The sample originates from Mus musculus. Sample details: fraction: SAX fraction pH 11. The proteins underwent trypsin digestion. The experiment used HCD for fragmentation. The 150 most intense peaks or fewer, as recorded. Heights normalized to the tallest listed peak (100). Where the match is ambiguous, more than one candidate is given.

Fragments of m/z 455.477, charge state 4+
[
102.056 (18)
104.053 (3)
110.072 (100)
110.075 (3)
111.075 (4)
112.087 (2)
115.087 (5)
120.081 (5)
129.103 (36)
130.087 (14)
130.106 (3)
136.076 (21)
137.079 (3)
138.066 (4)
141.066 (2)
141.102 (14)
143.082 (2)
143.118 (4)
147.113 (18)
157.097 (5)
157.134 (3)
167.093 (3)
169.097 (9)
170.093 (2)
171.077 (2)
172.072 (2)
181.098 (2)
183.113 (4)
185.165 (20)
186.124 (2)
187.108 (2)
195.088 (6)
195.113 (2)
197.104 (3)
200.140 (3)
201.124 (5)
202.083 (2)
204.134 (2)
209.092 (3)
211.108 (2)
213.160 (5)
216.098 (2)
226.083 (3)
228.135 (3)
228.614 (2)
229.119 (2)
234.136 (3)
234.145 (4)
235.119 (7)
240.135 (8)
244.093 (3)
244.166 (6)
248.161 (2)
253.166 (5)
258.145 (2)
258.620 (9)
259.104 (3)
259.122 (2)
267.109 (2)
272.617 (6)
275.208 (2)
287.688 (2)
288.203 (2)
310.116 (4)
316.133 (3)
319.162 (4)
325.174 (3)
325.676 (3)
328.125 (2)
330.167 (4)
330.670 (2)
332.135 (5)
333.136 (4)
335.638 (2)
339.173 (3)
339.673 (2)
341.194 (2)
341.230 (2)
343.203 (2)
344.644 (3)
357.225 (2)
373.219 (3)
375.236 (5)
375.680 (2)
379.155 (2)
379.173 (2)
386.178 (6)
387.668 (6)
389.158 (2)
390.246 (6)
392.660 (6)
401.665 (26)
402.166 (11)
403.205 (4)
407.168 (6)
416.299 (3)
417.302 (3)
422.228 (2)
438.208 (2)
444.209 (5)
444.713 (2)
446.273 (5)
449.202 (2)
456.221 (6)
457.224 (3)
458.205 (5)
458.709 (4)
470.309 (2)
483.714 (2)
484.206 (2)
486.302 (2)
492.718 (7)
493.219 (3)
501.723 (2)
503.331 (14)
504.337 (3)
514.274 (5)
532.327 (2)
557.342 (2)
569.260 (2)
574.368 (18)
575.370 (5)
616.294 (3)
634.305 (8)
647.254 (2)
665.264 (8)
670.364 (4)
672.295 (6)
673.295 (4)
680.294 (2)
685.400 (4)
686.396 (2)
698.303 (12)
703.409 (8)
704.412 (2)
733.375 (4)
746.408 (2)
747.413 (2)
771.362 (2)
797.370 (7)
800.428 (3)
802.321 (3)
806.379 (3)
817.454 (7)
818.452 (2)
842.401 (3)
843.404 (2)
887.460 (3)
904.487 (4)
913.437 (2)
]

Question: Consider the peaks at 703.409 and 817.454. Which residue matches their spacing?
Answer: Between the peaks lies a gap of 114.045, matching asparagine (N), for which the residue mass is 114.043.

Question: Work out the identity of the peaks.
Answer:
102.056 imm(E)
110.072 imm(H)
111.075 imm(H) isotope
112.087 imm(R-NH3)
129.103 y1-H2O
130.087 y1-NH3
130.106 y1-H2O isotope
147.113 y1
167.093 GH-CO internal
172.072 GN internal
183.113 LS-H2O internal
195.088 GH internal
200.140 NL-CO internal
201.124 LS internal
202.083 SN internal
216.098 NE-CO internal
226.083 NE-H2O internal
228.135 NL internal
234.145 y2
235.119 b2
244.093 NE internal
259.104 SGN internal
272.617 b5^2
287.688 y5^2
310.116 DGH internal
316.133 b6^2
332.135 b3-H2O
335.638 b7-H2O^2
341.230 ALR internal
343.203 y6-H2O^2
344.644 b7^2
357.225 LRS internal
373.219 y3-NH3
379.173 a4
389.158 b4-H2O
390.246 y3
392.660 b8-H2O^2
401.665 b8^2
402.166 b8^2 isotope
407.168 b4
444.209 LSNE internal
449.202 b9-H2O^2
458.205 b9^2
458.709 b9^2 isotope
486.302 y4-NH3
492.718 b10-H2O^2
493.219 b10-H2O^2 isotope
501.723 b10^2
503.331 y4
504.337 y4 isotope
557.342 y5-NH3
574.368 y5
575.370 y5 isotope
685.400 y6-H2O
703.409 y6
704.412 y6 isotope
800.428 y7-NH3
802.321 b8
817.454 y7
818.452 y7 isotope
887.460 y8-NH3
904.487 y8

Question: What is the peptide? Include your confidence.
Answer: HPDGHSGNLSNEALRSK
Confidence: 0.99

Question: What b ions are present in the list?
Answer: b2, b4, b5, b6, b7, b8, b9 and b10.